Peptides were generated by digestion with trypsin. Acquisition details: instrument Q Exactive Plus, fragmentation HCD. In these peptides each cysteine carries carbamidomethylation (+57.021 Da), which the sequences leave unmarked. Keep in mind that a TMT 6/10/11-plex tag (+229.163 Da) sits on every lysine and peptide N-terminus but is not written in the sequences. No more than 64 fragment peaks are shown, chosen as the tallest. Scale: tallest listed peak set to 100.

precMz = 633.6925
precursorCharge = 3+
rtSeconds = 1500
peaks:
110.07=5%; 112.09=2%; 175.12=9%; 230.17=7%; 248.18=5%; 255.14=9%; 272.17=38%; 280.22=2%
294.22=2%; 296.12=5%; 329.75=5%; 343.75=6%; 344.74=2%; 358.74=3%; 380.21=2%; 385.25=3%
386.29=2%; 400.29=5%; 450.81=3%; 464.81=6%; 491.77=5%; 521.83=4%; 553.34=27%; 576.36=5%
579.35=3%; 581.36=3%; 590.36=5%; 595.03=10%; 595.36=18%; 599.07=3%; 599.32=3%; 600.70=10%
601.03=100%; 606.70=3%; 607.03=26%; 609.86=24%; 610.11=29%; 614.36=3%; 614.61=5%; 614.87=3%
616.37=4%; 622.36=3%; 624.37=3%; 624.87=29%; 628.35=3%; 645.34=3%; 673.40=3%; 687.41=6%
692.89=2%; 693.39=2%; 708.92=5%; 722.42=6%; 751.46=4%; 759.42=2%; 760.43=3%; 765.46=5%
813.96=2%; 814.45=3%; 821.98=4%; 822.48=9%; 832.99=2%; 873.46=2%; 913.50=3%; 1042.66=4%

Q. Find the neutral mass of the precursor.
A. By the relation M = (m/z − 1.00728) × 3, M is 1898.056 Da.

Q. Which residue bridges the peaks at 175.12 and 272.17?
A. Here the gap is 97.05, a match for proline (P) with its residue mass of 97.05.

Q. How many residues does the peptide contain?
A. A total of 12 residues.

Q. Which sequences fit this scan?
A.
- KVLENHS[Phospho]PAIPR	99%

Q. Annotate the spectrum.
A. 175.12 (y1); 272.17 (y2); 385.25 (y3); 553.34 (y5); 294.22 (b1^2); 343.75 (b2^2); 400.29 (b3^2); 464.81 (b4^2); 1042.66 (b5); 521.83 (b5^2); 590.36 (b6^2); 814.45 (b10^2); 255.14 (y2-NH3); 622.36 (y6-H3PO4); 759.42 (y7-H3PO4); 380.21 (y7-H3PO4^2); 873.46 (y8-H3PO4); 581.36 (b6-H2O^2); 624.87 (b7-H3PO4^2); 673.40 (b8-H3PO4^2); 708.92 (b9-H3PO4^2); 765.46 (b10-H3PO4^2); 601.03 (prec-H3PO4^3); 110.07 (H immonium); 112.09 (R-NH3 immonium); 230.17 (cleaved tag)

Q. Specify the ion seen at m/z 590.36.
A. The ion at m/z 590.36 is b6^2, corresponding to the first 6 residues (KVLENH), charge 2+.

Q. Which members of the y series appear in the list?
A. y1, y2, y3 and y5.

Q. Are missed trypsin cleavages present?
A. Cleavage did not occur after K1; the total is 1.